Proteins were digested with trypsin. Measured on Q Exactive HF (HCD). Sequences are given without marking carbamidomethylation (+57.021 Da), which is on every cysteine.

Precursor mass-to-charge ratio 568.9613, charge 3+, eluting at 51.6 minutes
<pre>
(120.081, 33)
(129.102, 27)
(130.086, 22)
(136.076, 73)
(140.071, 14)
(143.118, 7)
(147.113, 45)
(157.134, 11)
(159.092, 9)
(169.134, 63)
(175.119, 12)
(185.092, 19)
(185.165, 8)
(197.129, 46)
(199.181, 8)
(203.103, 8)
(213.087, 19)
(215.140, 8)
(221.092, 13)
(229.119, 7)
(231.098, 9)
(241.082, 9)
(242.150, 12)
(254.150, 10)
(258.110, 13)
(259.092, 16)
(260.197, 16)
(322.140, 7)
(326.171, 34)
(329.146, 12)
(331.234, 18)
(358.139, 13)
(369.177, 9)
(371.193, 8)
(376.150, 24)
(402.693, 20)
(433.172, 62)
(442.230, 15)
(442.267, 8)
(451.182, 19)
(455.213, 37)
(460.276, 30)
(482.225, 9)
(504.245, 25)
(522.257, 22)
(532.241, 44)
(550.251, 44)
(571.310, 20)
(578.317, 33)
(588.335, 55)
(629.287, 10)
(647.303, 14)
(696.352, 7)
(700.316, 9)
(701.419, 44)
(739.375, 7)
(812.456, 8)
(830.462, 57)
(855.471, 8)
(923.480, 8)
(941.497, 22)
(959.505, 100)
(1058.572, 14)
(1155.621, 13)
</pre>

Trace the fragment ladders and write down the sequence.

The precursor sits at m/z 568.9613 with charge 3+, so the neutral mass is 1703.862 Da.

y-ion series, C-terminus onward, starting at 19.018 (water plus a proton):
y1 147.113: +128.095 = K
y2 260.197: +113.084 = L/I
y3 331.234: +71.037 = A
y4 460.276: +129.042 = E
y5 588.335: +128.059 = Q
y6 701.419: +113.084 = L/I
y7 830.462: +129.043 = E
y8 959.505: +129.043 = E
y9 1058.572: +99.067 = V
y10 1155.621: +97.049 = P
How far from the last y ion to MH+? 549.25 = a gap, left open

The b series is read from the N-terminus and starts from a proton (1.007):
b2 231.098: +230.091 = a gap (could be E + T, or M + V, in either order)
b4 451.182: +220.084 = a gap (could be G + Y, in either order)
b5 550.251: +99.069 = V
b6 647.303: +97.052 = P

Together the steps give [230.091 Da][220.084 Da]VPVEELQEALK, with each open stretch written as its mass. Mass does not tell L from I, so L stands for either.

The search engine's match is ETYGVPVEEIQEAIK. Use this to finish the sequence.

The gap of 230.091 is ET, calculated 230.090.
The gap of 220.084 is YG, calculated 220.085.
Its calculated mass is 1703.862 Da, and the precursor gives 1703.862.

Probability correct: 0.99
Peaks accounted for: [(959.505, "y8"), (136.076, "imm Y"), (169.134, "internal VP-28"), (433.172, "b4-18"), (830.462, "y7"), (588.335, "y5"), (197.129, "internal VP"), (147.113, "y1"), (701.419, "y6"), (532.241, "b5-18"), (550.251, "b5"), (455.213, "internal PVEE"), (326.171, "internal PVE"), (578.317, "y10^2"), (460.276, "y4"), (129.102, "y1-18"), (376.150, "b3-18"), (941.497, "y8-18"), (130.086, "y1-17"), (522.257, "a5"), (571.310, "y5-17"), (451.182, "b4"), (213.087, "b2-18"), (331.234, "y3"), (259.092, "internal EE"), (260.197, "y2"), (442.230, "internal IQEA"), (647.303, "b6"), (1058.572, "y9"), (258.110, "internal QE"), (1155.621, "y10"), (221.092, "internal YG"), (242.150, "internal IQ"), (329.146, "internal QEA"), (629.287, "b6-18"), (254.150, "internal GVP"), (241.082, "internal EE-18"), (231.098, "b2"), (442.267, "y4-18"), (371.193, "internal EIQ"), (203.103, "a2"), (812.456, "y7-18"), (229.119, "internal VE"), (696.352, "internal PVEEIQ"), (322.140, "internal TYG")]